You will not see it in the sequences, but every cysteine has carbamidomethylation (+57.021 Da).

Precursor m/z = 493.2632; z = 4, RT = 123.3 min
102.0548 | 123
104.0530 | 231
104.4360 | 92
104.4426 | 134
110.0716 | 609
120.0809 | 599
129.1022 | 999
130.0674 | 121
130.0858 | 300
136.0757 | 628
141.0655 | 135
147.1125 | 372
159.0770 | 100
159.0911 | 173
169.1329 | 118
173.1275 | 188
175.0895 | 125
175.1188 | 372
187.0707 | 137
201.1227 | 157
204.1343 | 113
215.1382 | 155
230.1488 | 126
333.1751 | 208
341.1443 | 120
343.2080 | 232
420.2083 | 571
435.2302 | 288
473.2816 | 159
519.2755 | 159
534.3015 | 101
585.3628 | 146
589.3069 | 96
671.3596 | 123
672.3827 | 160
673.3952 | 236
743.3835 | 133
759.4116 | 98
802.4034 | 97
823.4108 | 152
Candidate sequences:
#1 KTPDQLNVHGFITVSGEK, 90%
Mods: none | Calculated mass: 1969.0269 Da | Share of listed intensity explained: 47% | Bond coverage: 5 of 17 | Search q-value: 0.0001 | Protein: Methionine--tRNA ligase (metG, Q7WP45) | Organism: Bordetella bronchiseptica | Stretches of unproven order: K1-T2, P3-T13, G16-E17
Peak annotations:
102.0548 | 123 [imm(E)]
104.0530 | 231 [?]
104.4360 | 92 [?]
104.4426 | 134 [?]
110.0716 | 609 [imm(H)]
120.0809 | 599 [imm(F)]
129.1022 | 999 [y1-H2O]
130.0674 | 121 [y2-NH3++]
130.0858 | 300 [y1-NH3]
136.0757 | 628 [?]
141.0655 | 135 [?]
147.1125 | 372 [y1]
159.0770 | 100 [?]
159.0911 | 173 [?]
169.1329 | 118 [?]
173.1275 | 188 [?]
175.0895 | 125 [?]
175.1188 | 372 [?]
187.0707 | 137 [?]
201.1227 | 157 [?]
204.1343 | 113 [?]
215.1382 | 155 [?]
230.1488 | 126 [b2]
333.1751 | 208 [y3]
341.1443 | 120 [int. PDQ]
343.2080 | 232 [?]
420.2083 | 571 [y4]
435.2302 | 288 [?]
473.2816 | 159 [?]
519.2755 | 159 [y5]
534.3015 | 101 [?]
585.3628 | 146 [?]
589.3069 | 96 [?]
671.3596 | 123 [?]
672.3827 | 160 [?]
673.3952 | 236 [?]
743.3835 | 133 [?]
759.4116 | 98 [?]
802.4034 | 97 [?]
823.4108 | 152 [?]
Likely also present: MASGTDLMHVPYR, charge 3, m/z 493.24; its peaks: y1 175.1188, y3 435.2302, y4 534.3015, y5 671.3596, y6 802.4034

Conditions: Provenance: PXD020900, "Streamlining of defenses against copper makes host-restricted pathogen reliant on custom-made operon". The sample material stems from Bordetella bronchiseptica. The study examines how Bordetella species cope with copper excess. Bacteria grown in Stainer-Scholte medium with or without 2 mM CuSO4 were analysed by shotgun proteomics of soluble and insoluble fractions to find copper-induced proteins. Sample details: material: cells; medium: Stainer-Scholte medium. The peptides come from proteins digested with trypsin. The mass spectrometer was Q Exactive.